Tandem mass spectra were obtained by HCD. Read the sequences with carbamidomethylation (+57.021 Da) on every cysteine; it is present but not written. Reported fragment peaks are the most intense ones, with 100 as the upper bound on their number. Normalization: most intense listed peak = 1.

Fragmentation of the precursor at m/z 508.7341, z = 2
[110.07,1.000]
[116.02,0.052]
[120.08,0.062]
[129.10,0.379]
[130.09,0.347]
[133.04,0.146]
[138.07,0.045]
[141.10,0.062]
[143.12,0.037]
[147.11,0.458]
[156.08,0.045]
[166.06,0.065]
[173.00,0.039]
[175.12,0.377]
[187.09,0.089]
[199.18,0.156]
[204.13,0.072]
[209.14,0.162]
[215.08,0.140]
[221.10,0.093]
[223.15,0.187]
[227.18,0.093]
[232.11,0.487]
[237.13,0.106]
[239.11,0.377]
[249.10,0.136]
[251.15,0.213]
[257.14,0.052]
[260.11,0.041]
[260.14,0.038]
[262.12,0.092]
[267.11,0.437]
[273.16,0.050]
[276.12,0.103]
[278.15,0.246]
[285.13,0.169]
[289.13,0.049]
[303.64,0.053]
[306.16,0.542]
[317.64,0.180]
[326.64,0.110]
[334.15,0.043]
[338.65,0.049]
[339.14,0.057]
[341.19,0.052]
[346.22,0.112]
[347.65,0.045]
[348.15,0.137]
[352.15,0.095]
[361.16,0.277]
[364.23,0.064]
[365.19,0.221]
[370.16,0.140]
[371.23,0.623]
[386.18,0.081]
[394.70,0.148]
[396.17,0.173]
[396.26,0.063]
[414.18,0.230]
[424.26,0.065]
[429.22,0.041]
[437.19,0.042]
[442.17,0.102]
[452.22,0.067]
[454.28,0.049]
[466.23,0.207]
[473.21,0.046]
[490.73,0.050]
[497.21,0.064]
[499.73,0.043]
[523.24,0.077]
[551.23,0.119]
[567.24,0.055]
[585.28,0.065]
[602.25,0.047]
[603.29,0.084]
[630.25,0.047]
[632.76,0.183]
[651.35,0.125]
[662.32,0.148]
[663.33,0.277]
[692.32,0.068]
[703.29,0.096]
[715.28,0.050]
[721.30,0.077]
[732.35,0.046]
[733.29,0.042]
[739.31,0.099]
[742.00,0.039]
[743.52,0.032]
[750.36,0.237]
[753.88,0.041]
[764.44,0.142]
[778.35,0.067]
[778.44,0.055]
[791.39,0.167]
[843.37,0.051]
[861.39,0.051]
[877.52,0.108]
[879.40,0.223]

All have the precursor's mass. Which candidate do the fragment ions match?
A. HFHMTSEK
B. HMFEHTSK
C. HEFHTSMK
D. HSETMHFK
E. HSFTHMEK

Chosen: C (HEFHTSMK).

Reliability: confident
What each peak is: [(110.07, "Imm-H"), (120.08, "Imm-F"), (129.10, "y1-H2O"), (130.09, "y1-NH3"), (147.11, "y1"), (239.11, "a2"), (249.10, "b2-H2O"), (257.14, "FH-CO internal"), (260.14, "y2-H2O"), (267.11, "b2"), (276.12, "b4++"), (278.15, "y2"), (285.13, "FH internal"), (317.64, "b5-H2O++"), (326.64, "b5++"), (361.16, "b6-H2O++"), (365.19, "y3"), (370.16, "b6++"), (386.18, "a3"), (396.17, "b3-H2O"), (414.18, "b3"), (466.23, "y4"), (473.21, "FHTS internal"), (499.73, "parent-H2O++"), (523.24, "a4"), (551.23, "b4"), (585.28, "y5-H2O"), (603.29, "y5"), (721.30, "b6-H2O"), (732.35, "y6-H2O"), (739.31, "b6"), (750.36, "y6"), (861.39, "y7-H2O"), (879.40, "y7")]